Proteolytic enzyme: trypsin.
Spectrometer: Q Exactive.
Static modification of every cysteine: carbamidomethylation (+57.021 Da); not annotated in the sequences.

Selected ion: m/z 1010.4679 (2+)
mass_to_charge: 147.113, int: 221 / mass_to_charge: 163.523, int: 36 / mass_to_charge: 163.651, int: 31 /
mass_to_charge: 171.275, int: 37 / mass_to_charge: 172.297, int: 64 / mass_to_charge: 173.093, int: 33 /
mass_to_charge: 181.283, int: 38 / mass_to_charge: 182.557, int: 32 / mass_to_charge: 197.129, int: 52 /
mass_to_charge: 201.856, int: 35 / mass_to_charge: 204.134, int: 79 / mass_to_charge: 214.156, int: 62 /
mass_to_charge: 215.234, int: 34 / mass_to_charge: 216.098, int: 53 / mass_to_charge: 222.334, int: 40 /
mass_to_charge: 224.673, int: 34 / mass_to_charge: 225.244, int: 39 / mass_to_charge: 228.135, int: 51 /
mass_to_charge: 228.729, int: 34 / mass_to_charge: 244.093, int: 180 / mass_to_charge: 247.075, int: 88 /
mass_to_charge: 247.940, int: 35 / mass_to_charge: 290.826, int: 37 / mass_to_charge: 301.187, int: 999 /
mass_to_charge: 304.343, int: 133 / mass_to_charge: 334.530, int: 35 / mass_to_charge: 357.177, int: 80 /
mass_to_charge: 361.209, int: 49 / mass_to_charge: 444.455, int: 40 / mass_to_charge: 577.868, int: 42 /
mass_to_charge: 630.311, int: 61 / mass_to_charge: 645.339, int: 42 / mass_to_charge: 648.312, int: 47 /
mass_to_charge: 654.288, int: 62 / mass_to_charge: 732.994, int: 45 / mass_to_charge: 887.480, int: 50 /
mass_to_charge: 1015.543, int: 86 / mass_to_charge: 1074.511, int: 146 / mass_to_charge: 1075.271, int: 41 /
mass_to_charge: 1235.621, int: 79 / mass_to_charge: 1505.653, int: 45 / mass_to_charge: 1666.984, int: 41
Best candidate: NSDGTLNLMNWECAIPGK 90%
Modified residues: only the fixed ones
Formula: C85H134N24O29S2
Mass error: +1.1 ppm
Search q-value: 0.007
Residues the ladder does not order: N1-M9, N10-E12, C13-I15
Peak annotations:
147.113 → y1
204.134 → y2
228.135 → internal LN
301.187 → y3
645.339 → y6
1074.511 → y9